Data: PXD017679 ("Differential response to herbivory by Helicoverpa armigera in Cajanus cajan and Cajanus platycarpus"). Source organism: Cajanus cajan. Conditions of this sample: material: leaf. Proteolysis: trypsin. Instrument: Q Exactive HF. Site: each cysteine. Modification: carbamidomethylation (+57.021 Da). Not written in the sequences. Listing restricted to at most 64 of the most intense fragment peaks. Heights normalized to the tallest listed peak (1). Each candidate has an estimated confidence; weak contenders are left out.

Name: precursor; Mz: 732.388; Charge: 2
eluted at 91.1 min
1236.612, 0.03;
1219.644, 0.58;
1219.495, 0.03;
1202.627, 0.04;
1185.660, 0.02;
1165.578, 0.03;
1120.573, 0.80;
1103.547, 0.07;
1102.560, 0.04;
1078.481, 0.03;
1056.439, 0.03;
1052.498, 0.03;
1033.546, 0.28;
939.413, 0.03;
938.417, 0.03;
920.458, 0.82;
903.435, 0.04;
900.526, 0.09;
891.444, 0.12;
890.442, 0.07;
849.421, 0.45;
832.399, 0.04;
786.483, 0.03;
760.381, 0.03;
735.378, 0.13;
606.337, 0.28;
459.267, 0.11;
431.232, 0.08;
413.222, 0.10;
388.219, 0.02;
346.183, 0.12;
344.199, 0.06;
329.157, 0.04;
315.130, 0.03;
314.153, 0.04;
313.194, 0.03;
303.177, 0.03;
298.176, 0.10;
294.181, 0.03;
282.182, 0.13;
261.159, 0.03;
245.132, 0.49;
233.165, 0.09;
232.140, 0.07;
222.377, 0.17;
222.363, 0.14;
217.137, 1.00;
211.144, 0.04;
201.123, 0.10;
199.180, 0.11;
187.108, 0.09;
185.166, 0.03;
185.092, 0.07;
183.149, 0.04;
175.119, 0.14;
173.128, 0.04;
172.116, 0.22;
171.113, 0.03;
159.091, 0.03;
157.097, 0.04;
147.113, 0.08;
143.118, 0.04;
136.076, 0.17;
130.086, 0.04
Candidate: MIVSLANEFINGR, probability 0.99
Modified residues: none | Calculated monoisotopic mass: 1462.7602 Da | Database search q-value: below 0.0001 | Source protein: soluble epoxide hydrolase (KK1_031316, A0A151RX11) | Residues: 432-444 | Neutral mass: 1462.761 Da | Residues whose order the peaks leave open: M1-I2
Fragment annotation: [(173.128, "int(SL-28)"), (175.119, "y1"), (187.108, "int(VS)"), (201.123, "int(SL)"), (217.137, "a2"), (232.140, "y2"), (233.165, "int(FI-28)"), (245.132, "b2"), (261.159, "int(FI)"), (315.130, "int(ANE)"), (329.157, "y3-17"), (344.199, "b3"), (346.183, "y3"), (413.222, "b4-18"), (431.232, "b4"), (459.267, "y4"), (606.337, "y5"), (735.378, "y6"), (832.399, "y7-17"), (849.421, "y7"), (903.435, "y8-17"), (920.458, "y8"), (1033.546, "y9"), (1102.560, "y10-18"), (1103.547, "y10-17"), (1120.573, "y10"), (1219.644, "y11")]